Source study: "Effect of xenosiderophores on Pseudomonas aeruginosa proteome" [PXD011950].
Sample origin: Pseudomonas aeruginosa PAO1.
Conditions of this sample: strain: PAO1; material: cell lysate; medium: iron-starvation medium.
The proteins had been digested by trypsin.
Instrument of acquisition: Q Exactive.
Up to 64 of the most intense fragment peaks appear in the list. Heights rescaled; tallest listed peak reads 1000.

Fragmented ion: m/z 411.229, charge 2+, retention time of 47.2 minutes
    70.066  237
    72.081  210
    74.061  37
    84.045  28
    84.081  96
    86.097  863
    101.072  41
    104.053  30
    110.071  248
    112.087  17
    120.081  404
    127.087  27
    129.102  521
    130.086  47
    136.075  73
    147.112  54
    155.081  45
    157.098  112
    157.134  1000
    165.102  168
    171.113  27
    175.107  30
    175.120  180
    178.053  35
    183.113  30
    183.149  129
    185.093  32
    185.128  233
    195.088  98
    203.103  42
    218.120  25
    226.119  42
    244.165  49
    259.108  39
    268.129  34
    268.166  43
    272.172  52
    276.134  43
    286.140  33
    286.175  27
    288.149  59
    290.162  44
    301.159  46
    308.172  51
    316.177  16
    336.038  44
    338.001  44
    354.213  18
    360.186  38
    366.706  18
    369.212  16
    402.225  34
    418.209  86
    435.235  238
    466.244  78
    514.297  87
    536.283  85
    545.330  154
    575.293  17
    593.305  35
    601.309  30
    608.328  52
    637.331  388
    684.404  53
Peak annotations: 157.134 -> a2; 86.097 -> immonium L/I; 637.331 -> y5; 185.128 -> b2; 175.120 -> y1; 136.075 -> immonium Y; 402.225 -> precursor-H2O++; 84.045 -> immonium E-H2O; 366.706 -> y6-H2O++; 112.087 -> immonium R-NH3
Candidate sequences: {"ALGYEIR": "very weak"}